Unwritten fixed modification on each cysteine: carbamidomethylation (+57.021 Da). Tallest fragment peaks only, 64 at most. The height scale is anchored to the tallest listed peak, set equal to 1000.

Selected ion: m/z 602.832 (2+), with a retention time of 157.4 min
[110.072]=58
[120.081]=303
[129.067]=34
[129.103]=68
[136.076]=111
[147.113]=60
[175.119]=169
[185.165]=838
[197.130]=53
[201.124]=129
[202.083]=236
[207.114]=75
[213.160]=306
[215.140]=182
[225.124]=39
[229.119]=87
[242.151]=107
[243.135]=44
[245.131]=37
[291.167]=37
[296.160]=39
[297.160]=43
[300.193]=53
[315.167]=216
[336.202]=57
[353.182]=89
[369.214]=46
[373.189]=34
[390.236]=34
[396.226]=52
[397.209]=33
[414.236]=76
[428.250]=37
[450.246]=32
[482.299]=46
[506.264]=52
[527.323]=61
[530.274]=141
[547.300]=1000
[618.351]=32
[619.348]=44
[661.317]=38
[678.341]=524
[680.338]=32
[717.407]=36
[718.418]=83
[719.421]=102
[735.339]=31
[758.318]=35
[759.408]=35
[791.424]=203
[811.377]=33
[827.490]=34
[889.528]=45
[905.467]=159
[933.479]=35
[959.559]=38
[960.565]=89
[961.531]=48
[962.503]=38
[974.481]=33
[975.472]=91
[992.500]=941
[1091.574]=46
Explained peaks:
175.12  y1
450.25  y3
547.30  y4
678.34  y5
791.42  y6
905.47  y7
992.50  y8
1091.57  y9
213.16  b2
300.19  b3
414.24  b4
527.32  b5
530.27  y4-NH3
661.32  y5-NH3
974.48  y8-H2O
975.47  y8-NH3
396.23  b4-H2O
397.21  b4-NH3
185.17  a2
202.08  int SN
245.13  int LM
315.17  int SNL
373.19  int PFQ
120.08  imm F
Possible peptides:
1. LVSNLMPFQR - 99%
Theoretical neutral mass: 1203.6434 Da
Bond coverage: 8 of 9
Neutral mass: 1203.649 Da
Residues the ladder does not order: F8-Q9

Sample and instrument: Source organism: Homo sapiens. Sample conditions: strain: HEK293T; material: cells; method: Q Exactive, data-dependent MS/MS. Digestion protease: trypsin. Tandem mass spectra were obtained by HCD.